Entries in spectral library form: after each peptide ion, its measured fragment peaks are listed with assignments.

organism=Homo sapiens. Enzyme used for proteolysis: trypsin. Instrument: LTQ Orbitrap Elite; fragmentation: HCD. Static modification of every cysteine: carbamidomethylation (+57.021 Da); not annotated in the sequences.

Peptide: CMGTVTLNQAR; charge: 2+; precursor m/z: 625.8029
959.5252  1000 y9
216.0799  840
702.3878  618 y6
801.4558  382 y7
264.0833  356 a2
902.5023  184 y8
133.0427  162 a1
292.0784  160 b2
349.0994  160 b3
488.2588  160 y4
601.3409  146 y5
941.5160  133 y9-H2O
432.1364  126 b4-H2O
175.1188  112 y1
1090.5721  101 y10
861.3963  91
661.3121  87
990.4287  76
199.0534  74
233.0961  74
790.3524  68
173.0739  61
304.1613  60
167.0819  59
372.1215  53
548.2286  51
450.1459  49 b4
471.2314  43 y4-NH3
185.0923  37
915.4957  35
243.0800  32
246.1547  31 y2
531.2024  31 b5-H2O
419.1865  31
433.1270  30
374.2130  29 y3
201.0685  28
246.0723  28
171.0586  28
215.0845  27
272.1062  26
161.0377  26
685.3626  25 y6-NH3
247.0566  24
415.1081  24
486.1823  24
503.2135  24
240.1352  23
959.2703  23
422.1485  23 a4
201.0879  22
159.0764  21 internal GT
607.7898  21
261.0896  20
616.7960  20 precursor-H2O^2+
275.0519  18
658.3571  18
414.1262  17
405.1255  17
702.5463  17
884.4956  17 y8-H2O
244.0762  16
201.1234  16 internal TV
545.2673  16
Confidence in the match: 99%

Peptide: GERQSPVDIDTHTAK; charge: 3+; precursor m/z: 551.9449
558.2611  1000 b5
900.4395  747 y8
187.1438  736
328.1616  730 b6^2+
869.4086  640 b8
672.3270  620 y6
888.3848  484
129.1020  342 y1-H2O
319.1552  297 b6-H2O^2+
363.6975  266
557.3028  257 y5
785.4095  218 y7
147.1125  215 y1
319.6510  212 b6-NH3^2+
754.3716  205 b7
314.1633  198
530.2661  191 a5
169.1333  186
130.0863  163 y1-NH3
312.1548  160 internal PVD
540.2488  153 b5-H2O
201.1236  147 y2-NH3
882.4350  146 y8-H2O
279.6335  139 b5^2+
215.1393  137
654.3256  135 y6-H2O
456.2569  135 y4
683.2996  131
821.3638  127
239.1139  126 internal TH
487.7787  125
726.3901  117 a7
543.3177  117
319.1978  114 y3
612.3063  113
541.2358  107 b5-NH3
955.4674  104
265.6372  104
422.1693  103
539.2911  92 y5-H2O
655.3090  91 b6
157.1330  90
444.6959  90
438.2449  85 y4-H2O
455.1855  84 internal DTHT
827.3730  83
999.5134  83 y9
1097.5273  83 b10
435.2078  81 b8^2+
271.1226  76 b5-NH3^2+
801.3550  76
471.2298  76 b4
343.1735  72 b3
736.3317  72
354.1386  71 internal DTH
554.2625  67
393.2059  67 y7^2+
755.3651  67
435.6995  66
159.0912  65
185.1280  63
508.2144  61
130.0651  60
467.2229  56 internal IDTH
Confidence in the match: 99%

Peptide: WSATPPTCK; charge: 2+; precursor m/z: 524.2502
602.2958  1000 y5
159.0914  543 imm W
130.0650  185
861.4136  172 y8
505.2428  156 y4
170.0599  145
703.3411  116 y6
257.0915  110
474.2014  102
774.3821  96 y7
132.0806  91
136.0755  80
327.1453  75 b3-H2O
274.1191  68 b2
584.2856  68 y5-H2O
300.1336  64
307.1436  63 y2
301.6521  61 y5^2+
246.1239  50 a2
256.1074  48 b2-H2O
156.0803  48
328.1278  46
129.1018  44 y1-H2O
756.3705  40 y7-H2O
228.1133  40
429.1787  37
296.1604  35 internal TPP
229.0957  34
843.4048  28 y8-H2O
408.1901  27 y3
685.3278  27 y6-H2O
133.0429  26 imm C(cam)
239.0810  26
171.1124  25 internal TP-CO
207.1130  24
201.1021  23
456.1899  23 internal PPTC
147.1122  22 y1
411.1650  22
401.1820  21
428.1931  21 b4-H2O
481.3215  21
659.3140  20
345.1542  20 b3
278.1491  19 internal TPP-H2O
120.0805  19
173.0920  19 internal AT
130.0857  18 y1-NH3
174.0915  17
199.1077  17 internal TP
260.1246  17 internal SAT
223.1076  16
187.0862  16
310.1166  16
159.0779  16 internal SA
487.2328  15 y4-H2O
507.3021  14
506.7348  13
198.0876  13
282.1221  13
446.2026  12 b4
899.3915  12
341.1263  12
175.1186  12
Confidence in the match: 99%

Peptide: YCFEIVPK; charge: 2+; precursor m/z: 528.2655
136.0755  1000 imm Y
244.1653  570 y2
181.0969  424
732.4297  202 y6
437.1480  190 internal CFE
390.2014  182 internal FEI
120.0807  159 imm F
324.1002  149 b2
277.1182  148 internal FE
147.1128  136 y1
129.1020  135 y1-H2O
226.1545  106 y2-H2O
550.2272  95
343.2333  84 y3
892.4525  78 y7
296.1047  76 a2
307.0740  72
207.1127  69
456.3170  65 y4
631.3799  64
789.4446  50
133.0421  48 imm C(cam)
130.0855  45 y1-NH3
621.3000  43
600.2006  42
215.1387  39
237.1227  38
471.1697  36 b3
522.2400  36
249.1224  36 internal FE-CO
155.0927  36
649.2915  34
508.3099  33
280.1118  32
675.2554  32
249.0936  31
585.3605  29 y5
676.2469  29
175.1172  28
419.6684  26
Confidence in the match: 99%

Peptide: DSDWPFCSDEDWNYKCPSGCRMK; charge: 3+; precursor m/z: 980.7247
159.0915  1000 imm W
1219.0031  484 y19^2+
835.3906  385 y7
995.4217  279 y8
318.0932  227 b3
300.0824  191 b3-H2O
1170.9702  176 y18^2+ M+1
1096.9456  153 y17^2+
217.1336  137 internal PF-CO
851.2831  119
1170.4757  111 y18^2+
476.1774  108 a4
1210.4940  106 y19-NH3^2+
185.0556  104 b2-H2O
1123.5179  102 y9
1016.9208  96 y16^2+
813.0048  83
405.1584  79 internal PFC
245.1286  78 internal PF
504.1717  77 b4
1586.6963  76 y12
274.1195  73 internal DW-CO
1400.6163  69 y11
607.2263  67
1286.5819  65 y10
129.1020  57 y1-H2O
1088.4353  55
203.0661  52 b2
793.8533  52 y12^2+
130.0650  50
302.1142  50 internal DW
175.0711  49 a2
1155.4501  49
132.0804  43
915.8917  41 y14^2+
1209.9907  40 y19-H2O^2+
138.0549  40
736.2608  39 internal PFCSDE
651.3074  38 y5
498.2156  35 y8^2+
1089.4076  33
707.2991  32
973.4050  32 y15^2+
1037.3634  31
136.0759  31 imm Y
120.0807  29 imm F
1151.4049  29
978.3972  29 y8-NH3
458.1679  29
1154.9564  29
170.0599  28
1602.5978  27
1125.4939  27
1155.9359  27
867.3329  26
738.3363  26 y6
284.1045  26
601.2257  25 b5
818.3725  25 y7-NH3
1443.5724  24
1314.4752  24
418.2024  24 y7^2+
135.5047  23
133.0427  22 imm C(cam)
Confidence in the match: 99%

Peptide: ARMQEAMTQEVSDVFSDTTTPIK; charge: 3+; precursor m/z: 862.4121
1009.5201  1000 y9
120.0806  847 imm F
818.3579  771 b7
1176.5137  729 b10
357.2495  683 y3
1310.6450  614 y12
159.0915  547
919.4097  438 b8
687.3243  433 b6
588.7606  420 b10^2+
1047.4696  408 b9
129.1021  328 y1-H2O
616.2859  298 b5
230.1136  296 internal TQ
1223.6180  269 y11
1477.6456  235 b13
130.0651  209
147.1124  205 y1
1108.5911  200 y10
258.1087  198 internal QE
775.4238  198 y7
749.4229  197
458.2968  193 y4
359.1543  186 internal TQE
660.3987  181 y6
845.4821  170
1275.5818  162 b11
267.1490  157
1148.5194  151 a10
790.3759  150
451.2019  149 b8-H2O^2+
302.1358  144 internal VSD
460.2136  143 b8^2+
901.3989  142 b8-H2O
1409.7164  139 y13
515.2311  138 b9-H2O^2+
136.0754  124
580.2540  123 b10-NH3^2+
579.7534  121 b10-H2O^2+
183.1490  116 internal PI-CO
791.3670  111
133.0428  109
891.4146  104 a8
844.4948  104
487.2398  100 b4
524.2371  96 b9^2+
129.0657  91
211.1429  91 internal PI
342.1286  86
559.3454  86 y5
261.1547  86
187.1074  84 internal VS
132.0808  84
875.3821  83
130.0853  83 y1-NH3
965.4412  80
459.7186  79
792.3572  79
922.3956  78
1019.4747  76 a9
240.0978  76 internal QE-H2O
1292.6296  75 y12-H2O
201.1227  71
918.4146  71
Confidence in the match: 99%